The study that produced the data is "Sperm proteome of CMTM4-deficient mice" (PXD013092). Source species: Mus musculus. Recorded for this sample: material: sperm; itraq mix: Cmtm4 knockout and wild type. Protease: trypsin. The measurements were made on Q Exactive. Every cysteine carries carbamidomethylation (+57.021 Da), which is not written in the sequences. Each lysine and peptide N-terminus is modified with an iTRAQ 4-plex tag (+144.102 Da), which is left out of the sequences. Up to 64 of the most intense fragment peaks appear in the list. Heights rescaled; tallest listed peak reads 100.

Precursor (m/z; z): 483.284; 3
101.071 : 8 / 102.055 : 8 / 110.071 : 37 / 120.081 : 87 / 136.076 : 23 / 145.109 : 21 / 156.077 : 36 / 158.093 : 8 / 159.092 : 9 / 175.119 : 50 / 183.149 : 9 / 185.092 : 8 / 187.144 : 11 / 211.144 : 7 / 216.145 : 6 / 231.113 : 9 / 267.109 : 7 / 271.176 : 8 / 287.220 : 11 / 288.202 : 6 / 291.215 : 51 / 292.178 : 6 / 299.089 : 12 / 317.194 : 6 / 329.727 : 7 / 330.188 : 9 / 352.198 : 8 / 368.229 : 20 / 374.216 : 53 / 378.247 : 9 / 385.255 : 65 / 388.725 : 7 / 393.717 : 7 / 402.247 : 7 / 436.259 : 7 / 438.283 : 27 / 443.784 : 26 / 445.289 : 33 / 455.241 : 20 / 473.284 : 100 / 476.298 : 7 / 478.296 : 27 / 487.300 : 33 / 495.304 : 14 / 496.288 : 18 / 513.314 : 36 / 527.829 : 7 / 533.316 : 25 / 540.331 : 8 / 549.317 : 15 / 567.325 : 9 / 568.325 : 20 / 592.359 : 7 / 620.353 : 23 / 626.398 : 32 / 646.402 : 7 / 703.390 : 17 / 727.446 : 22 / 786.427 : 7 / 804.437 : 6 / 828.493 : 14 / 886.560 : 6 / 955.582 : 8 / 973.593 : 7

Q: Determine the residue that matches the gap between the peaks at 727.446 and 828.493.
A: Subtraction gives 101.047, which matches the residue mass of threonine (T) (101.048).

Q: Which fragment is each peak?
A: 101.071 is Q immonium, 120.081 is F immonium, 145.109 is intact tag, 158.093 is y1-17, 175.119 is y1, 183.149 is int. PL-28, 211.144 is int. PL, 216.145 is b1, 271.176 is y2-17, 288.202 is y2, 317.194 is b2, 368.229 is y3-17, 374.216 is b3, 385.255 is y3, 445.289 is a4, 473.284 is b4, 495.304 is y4-18, 496.288 is y4-17, 513.314 is y4, 592.359 is a5, 620.353 is b5, 626.398 is y5, 703.390 is b6-18, 727.446 is y6, 804.437 is b7-18, 828.493 is y7

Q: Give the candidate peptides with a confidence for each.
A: ATGVFTTLQPLR
Posterior probability: 99%